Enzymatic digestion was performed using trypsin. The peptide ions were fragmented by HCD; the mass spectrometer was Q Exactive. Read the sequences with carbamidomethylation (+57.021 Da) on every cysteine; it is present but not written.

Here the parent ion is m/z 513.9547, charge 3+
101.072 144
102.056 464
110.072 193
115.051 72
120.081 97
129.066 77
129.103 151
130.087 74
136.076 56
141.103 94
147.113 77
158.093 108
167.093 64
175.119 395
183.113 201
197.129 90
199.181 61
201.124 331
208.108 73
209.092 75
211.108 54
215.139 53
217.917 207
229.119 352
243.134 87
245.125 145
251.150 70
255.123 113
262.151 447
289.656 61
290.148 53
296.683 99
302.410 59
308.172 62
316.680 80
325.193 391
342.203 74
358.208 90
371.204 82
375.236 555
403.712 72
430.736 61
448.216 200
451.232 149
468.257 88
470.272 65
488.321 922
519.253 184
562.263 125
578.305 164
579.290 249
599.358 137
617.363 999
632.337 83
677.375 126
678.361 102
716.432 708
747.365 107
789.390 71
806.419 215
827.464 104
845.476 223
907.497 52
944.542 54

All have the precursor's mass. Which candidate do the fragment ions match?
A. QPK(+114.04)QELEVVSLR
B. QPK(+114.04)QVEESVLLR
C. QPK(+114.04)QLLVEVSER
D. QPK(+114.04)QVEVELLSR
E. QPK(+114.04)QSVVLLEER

Choice D (QPK(+114.04)QVEVELLSR).

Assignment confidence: 99%
Ion assignments:
- 101.072: a1
- 102.056: immonium E
- 158.093: y1-NH3
- 175.119: y1
- 183.113: int(LS-H2O)
- 201.124: int(LS)
- 208.108: b2-H2O
- 209.092: b2-NH3
- 211.108: int(VE-H2O)
- 215.139: int(EL-CO)
- 229.119: int(VE)
- 243.134: int(EL)
- 245.125: y2-NH3
- 262.151: y2
- 289.656: b4-H2O++
- 290.148: b4-NH3++
- 342.203: int(VEL)
- 358.208: y3-NH3
- 371.204: int(K(+114.04)Q)
- 375.236: y3
- 403.712: b6-H2O++
- 451.232: b3-NH3
- 468.257: b3
- 470.272: int(K(+114.04)QV)
- 488.321: y4
- 578.305: b4-H2O
- 579.290: b4-NH3
- 599.358: y5-H2O
- 617.363: y5
- 677.375: b5-H2O
- 678.361: b5-NH3
- 716.432: y6
- 806.419: b6-H2O
- 827.464: y7-H2O
- 845.476: y7
- 944.542: y8